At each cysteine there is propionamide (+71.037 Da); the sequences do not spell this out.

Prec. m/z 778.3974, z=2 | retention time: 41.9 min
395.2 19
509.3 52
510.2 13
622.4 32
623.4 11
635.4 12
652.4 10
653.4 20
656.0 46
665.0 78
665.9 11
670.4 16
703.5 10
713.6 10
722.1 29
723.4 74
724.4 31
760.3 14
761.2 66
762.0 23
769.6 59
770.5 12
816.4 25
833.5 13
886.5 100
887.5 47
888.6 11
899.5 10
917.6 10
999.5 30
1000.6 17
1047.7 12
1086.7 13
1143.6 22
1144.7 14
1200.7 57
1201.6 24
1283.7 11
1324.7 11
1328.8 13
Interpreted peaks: 509.3 = y4, 622.4 = y5 +L, 723.4 = y6 +T, 886.5 = y7 +Y, 999.5 = y8 +L, 1143.6 = y10 +GS, 1200.7 = y11 +G, 1328.8 = y12 +Q, 665.0 = y12²⁺, 722.1 = y13²⁺ +N, 670.4 = b7, 833.5 = b8 +Y, 1047.7 = b10 +TL, 1324.7 = b12 +NY, 656.0 = y12-H2O²⁺, 652.4 = b7-H2O, 653.4 = b7-NH3, 816.4 = b8-NH3, 395.2 = y3 or b4-H2O, 769.6 = precursor-H2O²⁺, 510.2 = y4 iso1, 623.4 = y5 iso1, 724.4 = y6 iso1, 887.5 = y7 iso1, 1000.6 = y8 iso1, 1144.7 = y10 iso1, 1201.6 = y11 iso1
Top hit: INQGGSLYTLNYGR, 99%
Molecular formula: C68H106N20O22; Mass error: +0.8 ppm; Explained intensity: 80%; Backbone bonds with an ion: 10 of 13; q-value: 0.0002

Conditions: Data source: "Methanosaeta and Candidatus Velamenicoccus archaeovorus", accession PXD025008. Sample conditions: run type: fraction series; organism: Methanosaeta and Candidatus Velamenicoccus archaeovorus (enrichment culture); material: cells; medium: methanogenic medium with limonene as carbon source; extract: 10 000 S pellet (10kS cells); fraction: gel slice 02. The sample was digested using trypsin. The instrument was LTQ Orbitrap Velos, and the fragmentation method was CID. Fragments were measured at unit resolution, so match them within 0.5 m/z.